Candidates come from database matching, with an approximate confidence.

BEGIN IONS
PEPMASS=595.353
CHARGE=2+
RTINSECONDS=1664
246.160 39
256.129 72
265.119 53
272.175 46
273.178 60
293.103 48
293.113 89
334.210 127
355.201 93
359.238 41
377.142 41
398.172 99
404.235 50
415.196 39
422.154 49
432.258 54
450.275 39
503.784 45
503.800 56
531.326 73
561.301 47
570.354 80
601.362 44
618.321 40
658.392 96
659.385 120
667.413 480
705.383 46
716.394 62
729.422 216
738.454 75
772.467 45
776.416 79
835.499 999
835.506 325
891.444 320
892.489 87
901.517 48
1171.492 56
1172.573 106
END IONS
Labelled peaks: b3 (256.13), y7++ (334.21), b4 (355.20), y6 (570.35), y7 (667.41), y8 (738.45), y9 (835.51)
Call: ASPVPAPPAAIAK
P(correct): 0.90
Modifications: none; Theoretical neutral mass: 1188.6867 Da; Backbone bonds with an ion: 5 of 12; Organism: Brucella abortus; Measured neutral mass: 1188.691 Da; Residues the ladder does not order: A1-P3, P8-K13

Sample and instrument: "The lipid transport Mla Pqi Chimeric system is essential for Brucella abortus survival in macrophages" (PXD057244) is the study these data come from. Taxonomy: Brucella abortus. Cells lysed with DDM buffer and sonicated; avidin blocking; MpcA-StrepTag affinity purification on MagStrep XT beads; FASP tryptic digestion; LC-MS/MS on a timsTOF Pro. Sample details: material: cell lysate; extract: Strep-tag affinity pull-down of MpcA (MagStrep XT beads). Proteolytic enzyme: trypsin. The mass spectrometer was timsTOF Pro.